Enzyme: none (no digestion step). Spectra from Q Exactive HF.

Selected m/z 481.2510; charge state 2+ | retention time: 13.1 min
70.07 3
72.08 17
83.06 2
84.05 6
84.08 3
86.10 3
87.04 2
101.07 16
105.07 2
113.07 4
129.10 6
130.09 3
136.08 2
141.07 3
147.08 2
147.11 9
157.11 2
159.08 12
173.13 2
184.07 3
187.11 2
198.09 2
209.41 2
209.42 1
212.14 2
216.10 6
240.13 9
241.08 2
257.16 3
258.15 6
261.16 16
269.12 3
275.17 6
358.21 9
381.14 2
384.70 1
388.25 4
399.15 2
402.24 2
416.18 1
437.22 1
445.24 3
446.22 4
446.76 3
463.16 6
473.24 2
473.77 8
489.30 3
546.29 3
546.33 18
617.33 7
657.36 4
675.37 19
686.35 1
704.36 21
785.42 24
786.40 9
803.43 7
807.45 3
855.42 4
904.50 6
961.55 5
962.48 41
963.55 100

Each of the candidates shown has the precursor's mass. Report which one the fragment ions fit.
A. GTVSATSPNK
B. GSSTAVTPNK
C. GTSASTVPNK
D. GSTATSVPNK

(A)
Matching b and y ions: 10 for A, 3 for B, 5 for C and 3 for D.

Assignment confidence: almost certain, 99%
Peak identities:
immonium P: 70.07
immonium V: 72.08
immonium K-NH3: 84.08
y1-H2O: 129.10
y1-NH3: 130.09
b2-H2O: 141.07
y1: 147.11
b2: 159.08
b3-H2O: 240.13
b3: 258.15
y2: 261.16
y3: 358.21
y4: 445.24
y5: 546.29
y6: 617.33
y7-H2O: 686.35
y7: 704.36
y8-H2O: 785.42
y8-NH3: 786.40
y8: 803.43
Likely co-fragmented peptide: ASQEGTIQK (2+), giving y2 275.17, y3 388.25, b4 416.18, y4 489.30, y5 546.33, y6 675.37